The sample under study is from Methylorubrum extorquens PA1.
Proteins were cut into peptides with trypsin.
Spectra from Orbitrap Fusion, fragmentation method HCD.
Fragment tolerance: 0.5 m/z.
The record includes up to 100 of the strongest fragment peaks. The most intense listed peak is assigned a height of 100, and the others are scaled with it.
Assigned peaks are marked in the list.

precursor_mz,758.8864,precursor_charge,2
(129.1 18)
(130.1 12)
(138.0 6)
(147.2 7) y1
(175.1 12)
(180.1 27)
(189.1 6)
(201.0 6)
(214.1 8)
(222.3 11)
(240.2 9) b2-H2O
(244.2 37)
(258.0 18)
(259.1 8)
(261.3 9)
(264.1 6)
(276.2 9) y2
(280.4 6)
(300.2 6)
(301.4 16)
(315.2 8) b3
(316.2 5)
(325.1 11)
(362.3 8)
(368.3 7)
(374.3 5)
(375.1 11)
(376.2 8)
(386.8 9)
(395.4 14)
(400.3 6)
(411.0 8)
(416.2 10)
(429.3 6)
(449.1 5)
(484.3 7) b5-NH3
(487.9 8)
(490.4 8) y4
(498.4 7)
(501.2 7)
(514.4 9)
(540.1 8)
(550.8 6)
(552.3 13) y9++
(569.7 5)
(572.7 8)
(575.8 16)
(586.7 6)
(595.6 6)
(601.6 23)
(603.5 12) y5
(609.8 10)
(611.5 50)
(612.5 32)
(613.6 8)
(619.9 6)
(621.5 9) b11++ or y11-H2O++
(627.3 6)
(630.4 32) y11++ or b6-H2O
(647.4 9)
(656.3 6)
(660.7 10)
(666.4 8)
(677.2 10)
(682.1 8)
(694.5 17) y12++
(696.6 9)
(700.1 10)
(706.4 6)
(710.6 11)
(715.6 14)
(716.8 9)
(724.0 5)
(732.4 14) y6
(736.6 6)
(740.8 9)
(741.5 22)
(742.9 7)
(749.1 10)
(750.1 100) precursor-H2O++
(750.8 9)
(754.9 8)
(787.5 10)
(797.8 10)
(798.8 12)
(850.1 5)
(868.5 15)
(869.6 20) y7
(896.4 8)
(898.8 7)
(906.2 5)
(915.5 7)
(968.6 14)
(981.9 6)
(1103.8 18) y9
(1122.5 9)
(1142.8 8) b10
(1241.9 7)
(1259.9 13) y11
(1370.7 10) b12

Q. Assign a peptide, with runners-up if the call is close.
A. EKGVSFHEIDVEK
Confidence: 0.99